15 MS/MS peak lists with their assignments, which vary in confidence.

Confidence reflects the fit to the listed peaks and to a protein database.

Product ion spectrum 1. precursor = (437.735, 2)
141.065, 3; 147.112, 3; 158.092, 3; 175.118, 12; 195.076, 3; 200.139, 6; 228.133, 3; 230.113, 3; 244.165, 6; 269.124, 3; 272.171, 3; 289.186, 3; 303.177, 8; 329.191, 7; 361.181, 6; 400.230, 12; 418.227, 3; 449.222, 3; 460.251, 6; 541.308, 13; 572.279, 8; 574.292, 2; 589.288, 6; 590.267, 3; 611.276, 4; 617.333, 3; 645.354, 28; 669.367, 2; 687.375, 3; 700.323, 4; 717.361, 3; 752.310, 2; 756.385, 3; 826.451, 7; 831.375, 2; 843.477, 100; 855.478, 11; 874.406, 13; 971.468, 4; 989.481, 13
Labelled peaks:
m/z 147.112: y1 +K
m/z 289.186: y3 +AA
m/z 418.227: y4 +E
m/z 645.354: y7 +GAV
m/z 230.113: b2 +TQ
m/z 200.139: y2-H2O
m/z 756.385: y8-NH3
m/z 269.124: b3-H2O
ID: TQGAVEAAK
Confidence in the match: high, 90%

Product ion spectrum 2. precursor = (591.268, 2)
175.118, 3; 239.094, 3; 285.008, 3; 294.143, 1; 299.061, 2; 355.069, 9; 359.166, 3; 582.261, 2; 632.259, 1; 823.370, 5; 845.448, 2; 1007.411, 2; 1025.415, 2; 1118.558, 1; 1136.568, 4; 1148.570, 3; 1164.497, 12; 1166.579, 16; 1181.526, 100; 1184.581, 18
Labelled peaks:
m/z 175.118: y1 +R
m/z 823.370: y7
m/z 1025.415: y9 +SD
m/z 359.166: b3 +RSD
m/z 632.259: b6 +GSE
m/z 1007.411: b9 +NFN
m/z 582.261: prec-H2O^2+
m/z 1181.526: prec
ID: RSDGSENFNR
Confidence in the match: high, 90%

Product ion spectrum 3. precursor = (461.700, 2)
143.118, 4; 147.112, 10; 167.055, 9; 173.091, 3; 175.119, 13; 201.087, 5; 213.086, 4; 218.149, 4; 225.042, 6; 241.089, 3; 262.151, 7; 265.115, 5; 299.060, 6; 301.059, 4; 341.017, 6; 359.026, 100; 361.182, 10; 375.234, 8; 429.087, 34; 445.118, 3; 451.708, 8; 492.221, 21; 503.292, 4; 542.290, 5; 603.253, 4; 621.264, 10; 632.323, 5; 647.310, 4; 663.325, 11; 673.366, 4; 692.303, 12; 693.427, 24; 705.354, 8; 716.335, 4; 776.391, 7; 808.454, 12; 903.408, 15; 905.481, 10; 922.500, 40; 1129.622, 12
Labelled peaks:
m/z 175.119: y1 +R
m/z 361.182: y3 +AD
m/z 492.221: y4 +M
m/z 621.264: y5 +E
m/z 692.303: y6 +A
m/z 603.253: y5-H2O
m/z 213.086: b2-H2O
ID: ETAEMADR
Confidence in the match: very high, 99%

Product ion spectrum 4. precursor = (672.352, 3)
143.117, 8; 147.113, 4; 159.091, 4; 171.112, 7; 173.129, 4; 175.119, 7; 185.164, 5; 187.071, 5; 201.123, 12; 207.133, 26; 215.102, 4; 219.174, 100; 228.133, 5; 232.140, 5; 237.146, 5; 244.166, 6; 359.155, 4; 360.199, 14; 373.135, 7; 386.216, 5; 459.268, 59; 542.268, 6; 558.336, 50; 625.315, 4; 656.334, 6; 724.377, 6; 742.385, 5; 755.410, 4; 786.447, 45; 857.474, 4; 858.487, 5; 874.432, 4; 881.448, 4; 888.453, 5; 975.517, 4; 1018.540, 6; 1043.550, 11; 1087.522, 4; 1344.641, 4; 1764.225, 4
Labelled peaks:
m/z 175.119: y1 +R
m/z 232.140: y2 +G
m/z 360.199: y3 +Q
m/z 459.268: y4 +V
m/z 558.336: y5 +V
m/z 786.447: y7 +DL
m/z 857.474: y8 +A
m/z 1043.550: y10 +DA
m/z 171.112: b2 +AV
m/z 228.133: b3 +G
m/z 542.268: b6 +WGA
m/z 742.385: b8 +TV
m/z 1087.522: b11 +MVD
m/z 1344.641: b14 +AAD
m/z 625.315: b7-H2O
m/z 724.377: b8-H2O
m/z 143.117: a2
m/z 173.129: int TV-CO
m/z 187.071: int DA
m/z 201.123: int TV
m/z 215.102: int VD
m/z 373.135: int DAAD
m/z 159.091: imm W
ID: AVGWGATVMVDAADLVVQGR
Confidence in the match: very high, 99%

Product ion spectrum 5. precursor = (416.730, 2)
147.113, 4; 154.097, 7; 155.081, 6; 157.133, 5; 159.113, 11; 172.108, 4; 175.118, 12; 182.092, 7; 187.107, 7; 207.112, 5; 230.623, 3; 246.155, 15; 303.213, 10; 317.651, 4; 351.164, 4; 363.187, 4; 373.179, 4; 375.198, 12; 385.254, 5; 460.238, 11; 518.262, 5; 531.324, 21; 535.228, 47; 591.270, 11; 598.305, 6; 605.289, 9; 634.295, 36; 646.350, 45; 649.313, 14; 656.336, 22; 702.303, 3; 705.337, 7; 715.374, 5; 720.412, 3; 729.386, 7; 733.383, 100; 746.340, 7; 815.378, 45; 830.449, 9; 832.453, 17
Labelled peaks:
m/z 147.113: y1 +K
m/z 303.213: y2 +R
m/z 531.324: y4 +LD
m/z 646.350: y5 +D
m/z 733.383: y6 +S
m/z 187.107: b2 +VS
m/z 715.374: y6-H2O
m/z 159.113: a2
m/z 832.453: prec
ID: VSDLDRK
Confidence in the match: very high, 98%

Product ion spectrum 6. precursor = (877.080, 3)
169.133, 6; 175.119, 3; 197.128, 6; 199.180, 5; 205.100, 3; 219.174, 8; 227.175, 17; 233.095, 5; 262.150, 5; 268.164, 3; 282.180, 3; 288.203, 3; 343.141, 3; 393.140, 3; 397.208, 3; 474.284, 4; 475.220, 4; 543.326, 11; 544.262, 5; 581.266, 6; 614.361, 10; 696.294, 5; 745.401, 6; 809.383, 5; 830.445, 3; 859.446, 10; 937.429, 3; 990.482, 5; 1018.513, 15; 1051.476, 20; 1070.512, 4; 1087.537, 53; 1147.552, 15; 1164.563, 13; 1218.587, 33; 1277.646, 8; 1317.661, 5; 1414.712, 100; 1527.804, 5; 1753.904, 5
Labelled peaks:
m/z 175.119: y1 +R
m/z 543.326: y5
m/z 614.361: y6 +A
m/z 745.401: y7 +M
m/z 859.446: y8 +N
m/z 990.482: y9 +M
m/z 1087.537: y10 +P
m/z 1218.587: y11 +M
m/z 393.140: b3 +NDY
m/z 1070.512: y10-NH3
m/z 282.180: int PAL
m/z 343.141: int PMN
ID: NDYSYWLSTPALMPMNMAPITGR
Confidence in the match: high, 90%

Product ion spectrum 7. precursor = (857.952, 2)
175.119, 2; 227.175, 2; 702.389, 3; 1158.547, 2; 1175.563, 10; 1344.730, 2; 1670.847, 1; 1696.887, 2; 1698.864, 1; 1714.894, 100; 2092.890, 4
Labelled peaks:
m/z 175.119: y1 +R
m/z 702.389: y5
m/z 1175.563: y9
m/z 227.175: b2 +LL
m/z 1158.547: y9-NH3
m/z 1714.894: prec
ID: LLVVDQETDEELRR
Confidence in the match: high, 90%

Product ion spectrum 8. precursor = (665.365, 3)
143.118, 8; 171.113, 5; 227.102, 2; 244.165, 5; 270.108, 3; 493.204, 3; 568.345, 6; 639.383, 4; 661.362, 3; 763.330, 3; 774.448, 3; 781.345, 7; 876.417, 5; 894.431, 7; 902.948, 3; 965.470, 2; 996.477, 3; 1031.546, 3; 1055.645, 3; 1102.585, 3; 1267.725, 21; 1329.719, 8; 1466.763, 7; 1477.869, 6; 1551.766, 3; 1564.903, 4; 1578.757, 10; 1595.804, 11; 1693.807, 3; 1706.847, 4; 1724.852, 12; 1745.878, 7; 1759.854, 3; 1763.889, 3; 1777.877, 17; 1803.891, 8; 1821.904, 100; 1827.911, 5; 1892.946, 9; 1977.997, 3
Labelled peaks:
m/z 1055.645: y10
m/z 1267.725: y12 +PD
m/z 1477.869: y14 +PL
m/z 1564.903: y15 +S
m/z 774.448: y15-NH3^2+
m/z 270.108: b3-H2O
ID: ASEAASPLPDSPGDKLVIVK
Confidence in the match: low, 60%

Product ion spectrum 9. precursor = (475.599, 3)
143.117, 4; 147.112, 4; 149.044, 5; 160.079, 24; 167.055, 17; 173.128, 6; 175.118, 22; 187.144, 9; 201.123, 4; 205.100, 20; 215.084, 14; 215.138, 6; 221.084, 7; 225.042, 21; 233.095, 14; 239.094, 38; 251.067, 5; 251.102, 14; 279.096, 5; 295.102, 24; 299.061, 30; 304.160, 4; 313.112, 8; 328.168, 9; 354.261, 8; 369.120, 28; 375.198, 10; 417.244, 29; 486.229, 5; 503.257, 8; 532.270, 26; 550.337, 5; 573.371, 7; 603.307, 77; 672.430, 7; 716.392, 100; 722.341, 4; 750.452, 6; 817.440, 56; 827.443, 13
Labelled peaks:
m/z 175.118: y1 +R
m/z 304.160: y2 +E
m/z 375.198: y3 +A
m/z 503.257: y4 +Q
m/z 201.123: b2 +LS
m/z 550.337: b5 +LHV
m/z 750.452: b7 +LS
m/z 486.229: y4-NH3
m/z 173.128: a2
ID: LSLHVLSATQAER
Confidence in the match: high, 90%

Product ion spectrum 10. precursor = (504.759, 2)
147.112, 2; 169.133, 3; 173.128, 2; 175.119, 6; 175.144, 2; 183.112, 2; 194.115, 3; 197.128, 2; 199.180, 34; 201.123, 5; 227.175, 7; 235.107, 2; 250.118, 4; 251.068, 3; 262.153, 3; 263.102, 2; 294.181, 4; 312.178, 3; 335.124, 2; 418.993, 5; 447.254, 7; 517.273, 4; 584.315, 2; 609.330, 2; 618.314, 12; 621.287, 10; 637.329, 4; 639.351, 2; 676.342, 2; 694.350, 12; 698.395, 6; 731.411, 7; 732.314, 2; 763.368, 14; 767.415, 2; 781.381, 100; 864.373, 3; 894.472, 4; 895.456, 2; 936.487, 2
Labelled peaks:
m/z 175.119: y1 +R
m/z 262.153: y2 +S
m/z 618.314: y6
m/z 731.411: y7 +L
m/z 894.472: y8 +Y
m/z 250.118: a2
ID: NYLGEAVSR
Confidence in the match: high, 90%

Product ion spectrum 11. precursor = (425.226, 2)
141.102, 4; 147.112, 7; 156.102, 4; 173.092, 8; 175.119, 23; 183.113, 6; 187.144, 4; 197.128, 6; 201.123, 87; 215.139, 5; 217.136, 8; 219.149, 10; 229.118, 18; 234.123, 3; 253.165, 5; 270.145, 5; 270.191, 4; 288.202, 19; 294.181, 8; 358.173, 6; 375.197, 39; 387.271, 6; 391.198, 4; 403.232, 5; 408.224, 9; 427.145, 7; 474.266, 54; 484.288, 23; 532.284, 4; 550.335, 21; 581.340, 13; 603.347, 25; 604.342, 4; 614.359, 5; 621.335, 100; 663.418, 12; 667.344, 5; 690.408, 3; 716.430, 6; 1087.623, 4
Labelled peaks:
m/z 175.119: y1 +R
m/z 375.197: y3 +AE
m/z 474.266: y4 +V
m/z 621.335: y5 +F
m/z 229.118: b2 +DL
m/z 358.173: b3-H2O
m/z 201.123: a2
ID: DLFVAER
Confidence in the match: high, 90%

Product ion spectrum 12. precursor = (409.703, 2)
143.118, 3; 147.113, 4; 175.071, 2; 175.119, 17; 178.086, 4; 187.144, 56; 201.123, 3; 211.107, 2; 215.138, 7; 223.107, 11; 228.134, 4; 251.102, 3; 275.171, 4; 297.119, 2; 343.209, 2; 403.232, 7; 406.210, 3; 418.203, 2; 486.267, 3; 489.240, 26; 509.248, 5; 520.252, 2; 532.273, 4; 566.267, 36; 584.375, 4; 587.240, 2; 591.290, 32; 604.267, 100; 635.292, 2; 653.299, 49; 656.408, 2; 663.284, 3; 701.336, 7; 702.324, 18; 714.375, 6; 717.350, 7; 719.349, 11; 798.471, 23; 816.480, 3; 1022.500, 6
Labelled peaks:
m/z 175.119: y1 +R
m/z 418.203: y3 +QD
m/z 489.240: y4 +A
m/z 604.267: y5 +D
m/z 717.350: y6 +L
m/z 215.138: b2 +TL
m/z 587.240: y5-NH3
m/z 187.144: a2
ID: TLDAQDR
Confidence in the match: very high, 99%

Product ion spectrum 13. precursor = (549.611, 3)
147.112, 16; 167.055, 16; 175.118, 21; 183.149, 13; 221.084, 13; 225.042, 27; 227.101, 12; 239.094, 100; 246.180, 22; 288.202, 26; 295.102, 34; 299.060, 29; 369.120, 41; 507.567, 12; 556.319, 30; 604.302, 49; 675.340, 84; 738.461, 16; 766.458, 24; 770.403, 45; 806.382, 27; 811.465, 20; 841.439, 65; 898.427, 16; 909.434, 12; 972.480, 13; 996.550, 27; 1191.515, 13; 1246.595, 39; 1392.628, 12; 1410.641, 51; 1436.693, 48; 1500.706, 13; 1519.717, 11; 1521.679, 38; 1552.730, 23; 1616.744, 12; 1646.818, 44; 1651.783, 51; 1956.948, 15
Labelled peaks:
m/z 147.112: y1 +K
m/z 604.302: y5
m/z 675.340: y6 +A
m/z 806.382: y7 +M
m/z 770.403: b6
m/z 841.439: b7 +A
m/z 972.480: b8 +M
m/z 1500.706: b13
m/z 1646.818: prec
ID: IRELEEAMAGERDK
Confidence in the match: high, 90%

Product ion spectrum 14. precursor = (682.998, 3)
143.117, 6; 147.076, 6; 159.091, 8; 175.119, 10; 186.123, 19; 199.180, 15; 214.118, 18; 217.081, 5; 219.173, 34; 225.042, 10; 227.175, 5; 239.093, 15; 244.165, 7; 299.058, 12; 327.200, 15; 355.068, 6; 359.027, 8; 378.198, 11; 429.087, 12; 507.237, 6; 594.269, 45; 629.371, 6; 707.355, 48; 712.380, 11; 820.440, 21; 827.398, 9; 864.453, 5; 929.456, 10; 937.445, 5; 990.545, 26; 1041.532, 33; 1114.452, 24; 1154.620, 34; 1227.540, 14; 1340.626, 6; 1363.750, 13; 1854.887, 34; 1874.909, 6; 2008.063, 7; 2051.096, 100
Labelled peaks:
m/z 378.198: y4
m/z 507.237: y5 +E
m/z 594.269: y6 +S
m/z 707.355: y7 +L
m/z 820.440: y8 +L
m/z 990.545: y10 +GL
m/z 1114.452: b10
m/z 1227.540: b11 +L
m/z 1340.626: b12 +L
m/z 1854.887: y17-H2O
m/z 147.076: a2
m/z 159.091: imm W
ID: SSEEMGHWLGLLLSESGSK
Confidence in the match: high, 90%

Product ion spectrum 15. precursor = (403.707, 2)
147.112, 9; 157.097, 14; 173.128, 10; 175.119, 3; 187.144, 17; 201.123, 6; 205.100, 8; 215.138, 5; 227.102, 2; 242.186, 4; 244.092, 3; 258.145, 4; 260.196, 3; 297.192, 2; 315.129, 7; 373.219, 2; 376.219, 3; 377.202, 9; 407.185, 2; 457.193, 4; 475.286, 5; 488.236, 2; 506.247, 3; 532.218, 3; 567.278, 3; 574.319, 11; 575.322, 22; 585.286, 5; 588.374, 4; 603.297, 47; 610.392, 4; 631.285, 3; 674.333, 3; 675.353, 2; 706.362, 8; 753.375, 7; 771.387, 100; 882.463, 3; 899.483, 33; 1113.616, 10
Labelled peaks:
m/z 147.112: y1 +K
m/z 260.196: y2 +L
m/z 574.319: y5 +DQA
m/z 242.186: y2-H2O
m/z 205.100: a2
ID: TMDQALK
Confidence in the match: high, 90%

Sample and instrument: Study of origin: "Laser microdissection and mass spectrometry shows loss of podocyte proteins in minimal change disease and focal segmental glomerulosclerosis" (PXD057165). This one is from Homo sapiens. Proteolysis was carried out with trypsin. What were the spectra measured on? Q Exactive.